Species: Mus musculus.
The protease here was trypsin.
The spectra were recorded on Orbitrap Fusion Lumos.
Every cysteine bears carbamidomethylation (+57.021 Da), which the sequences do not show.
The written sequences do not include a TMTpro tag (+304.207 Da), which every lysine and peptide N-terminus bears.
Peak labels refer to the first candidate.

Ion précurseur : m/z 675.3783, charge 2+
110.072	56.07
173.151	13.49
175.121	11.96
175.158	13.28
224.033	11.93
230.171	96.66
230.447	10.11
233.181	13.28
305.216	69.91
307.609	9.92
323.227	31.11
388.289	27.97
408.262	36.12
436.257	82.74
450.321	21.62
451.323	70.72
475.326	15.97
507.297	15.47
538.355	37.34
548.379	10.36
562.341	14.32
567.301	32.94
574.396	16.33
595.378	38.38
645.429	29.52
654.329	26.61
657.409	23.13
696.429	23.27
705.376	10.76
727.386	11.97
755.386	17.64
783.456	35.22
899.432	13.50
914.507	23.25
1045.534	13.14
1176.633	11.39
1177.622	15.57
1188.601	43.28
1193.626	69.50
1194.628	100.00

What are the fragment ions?
cleaved tag (305.216), a(1) (408.262), b(1) (436.257), y(1) (451.323), y(2) (538.355), b(2) (567.301), y(3) (595.378), b(3) (654.329), y(4) (696.429), a(4) (727.386), b(4) (755.386), y(5) (783.456), b(6) (899.432), y(6) (914.507)

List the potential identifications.
#1 MMSTGSK: very high

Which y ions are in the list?
y1, y2, y3, y4, y5 and y6.

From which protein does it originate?
Carboxypeptidase D (Cpd, O89001), residues 1347 to 1353.

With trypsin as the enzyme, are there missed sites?
Missed sites: 0.